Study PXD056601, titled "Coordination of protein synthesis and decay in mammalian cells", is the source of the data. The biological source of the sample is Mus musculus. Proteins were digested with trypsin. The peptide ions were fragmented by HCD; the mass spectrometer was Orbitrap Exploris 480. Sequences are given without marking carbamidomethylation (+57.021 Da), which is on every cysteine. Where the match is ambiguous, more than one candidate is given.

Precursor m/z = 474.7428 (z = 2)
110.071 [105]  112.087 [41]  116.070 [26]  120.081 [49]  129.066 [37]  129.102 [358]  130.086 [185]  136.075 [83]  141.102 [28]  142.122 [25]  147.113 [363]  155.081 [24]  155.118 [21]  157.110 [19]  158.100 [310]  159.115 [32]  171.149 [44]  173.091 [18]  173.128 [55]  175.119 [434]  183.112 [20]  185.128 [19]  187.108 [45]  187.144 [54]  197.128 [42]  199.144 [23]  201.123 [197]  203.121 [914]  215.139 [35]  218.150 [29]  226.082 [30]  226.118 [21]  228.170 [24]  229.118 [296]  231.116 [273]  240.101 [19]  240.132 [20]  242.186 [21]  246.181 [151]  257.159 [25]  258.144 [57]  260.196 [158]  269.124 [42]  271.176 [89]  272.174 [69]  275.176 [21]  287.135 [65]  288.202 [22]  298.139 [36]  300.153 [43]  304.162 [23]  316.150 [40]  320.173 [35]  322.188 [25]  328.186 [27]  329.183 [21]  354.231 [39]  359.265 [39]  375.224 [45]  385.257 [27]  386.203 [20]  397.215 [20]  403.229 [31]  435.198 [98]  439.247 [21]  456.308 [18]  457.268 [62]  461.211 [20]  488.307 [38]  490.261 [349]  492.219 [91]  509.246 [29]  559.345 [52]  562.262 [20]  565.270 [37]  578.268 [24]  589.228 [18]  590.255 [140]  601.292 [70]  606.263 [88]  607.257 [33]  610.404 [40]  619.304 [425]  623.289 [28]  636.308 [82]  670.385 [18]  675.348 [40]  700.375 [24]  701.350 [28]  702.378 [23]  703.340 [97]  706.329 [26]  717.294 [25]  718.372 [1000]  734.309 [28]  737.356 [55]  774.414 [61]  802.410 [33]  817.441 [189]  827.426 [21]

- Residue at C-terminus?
  That is arginine (R).

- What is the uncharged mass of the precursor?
  Taking the proton mass 1.00728 off the m/z and then multiplying by 2 gives 947.471 Da.

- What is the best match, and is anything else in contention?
  MVVESVER
Est. probability: 99%

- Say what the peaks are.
    175.119 y1
  304.162 y2
  403.229 y3
  490.261 y4
  619.304 y5
  718.372 y6
  817.441 y7
  231.116 b2
  157.110 y1-H2O
  287.135 y2-NH3
  386.203 y3-NH3
  601.292 y5-H2O
  701.350 y6-NH3
  203.121 a2
  171.149 internal VV-CO
  187.108 internal SV
  199.144 internal VV
  201.123 internal VE-CO
  229.118 internal VE
  298.139 internal VES-H2O
  316.150 internal VES
  328.186 internal VVE
  112.087 immonium R-NH3
Probably co-isolated: RYDGNQQALDLK (3+), giving y1 147.113, y2 260.196, b2 320.173, y3 375.224, b3 435.198, y4 488.307, b4 492.219, y5 559.345, b5 606.263